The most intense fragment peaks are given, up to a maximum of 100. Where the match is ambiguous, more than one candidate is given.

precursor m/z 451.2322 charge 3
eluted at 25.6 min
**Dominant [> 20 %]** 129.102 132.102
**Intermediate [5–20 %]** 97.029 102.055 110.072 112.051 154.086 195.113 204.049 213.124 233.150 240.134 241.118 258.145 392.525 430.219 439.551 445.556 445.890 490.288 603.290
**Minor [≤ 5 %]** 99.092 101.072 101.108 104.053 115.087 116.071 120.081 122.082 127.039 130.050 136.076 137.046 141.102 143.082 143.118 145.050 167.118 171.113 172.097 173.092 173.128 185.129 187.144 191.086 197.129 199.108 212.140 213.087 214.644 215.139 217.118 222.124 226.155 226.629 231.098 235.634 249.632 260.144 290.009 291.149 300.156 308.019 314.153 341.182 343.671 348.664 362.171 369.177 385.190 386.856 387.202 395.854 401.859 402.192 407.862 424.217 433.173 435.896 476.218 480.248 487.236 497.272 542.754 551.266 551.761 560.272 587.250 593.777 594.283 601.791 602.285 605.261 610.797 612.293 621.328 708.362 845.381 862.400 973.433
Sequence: KEKEESMKETL - 0.99
Mods: none; Chemical formula: C56H98N14O22S; Precursor error: +3.5 ppm; Matched intensity: 33%; Backbone bonds with an ion: 7 of 10
Annotated peaks: a1 at 101.11; imm E at 102.06; imm M at 104.05; y1 at 132.10; y2-18 at 215.14; y2 at 233.15; b2-18 at 240.13; b2-17 at 241.12; b4-17(2+) at 249.63; b2 at 258.15; b5-17(2+) at 314.15; precursor-17(3+) at 445.56; precursor-17(3+) isotope at 445.89; int(ESMK) at 476.22; b8-17(2+) at 487.24; y4 at 490.29; b4-18 at 497.27; b9-18(2+) at 551.27; b9-17(2+) at 551.76; b9(2+) at 560.27; b10-18(2+) at 601.79; b10-17(2+) at 602.29; y10-18(2+) at 603.29; b10(2+) at 610.80; y10(2+) at 612.29; y5 at 621.33; y6 at 708.36; b7 at 862.40

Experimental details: The sample material stems from Homo sapiens. Sample details: strain: HAP1; material: cultured cells; extract: HLA class I immunopeptides (W6/32 immunoprecipitation). Protease treatment was omitted before the peptides were measured. The peptide ions were fragmented by HCD; the mass spectrometer was Q Exactive HF.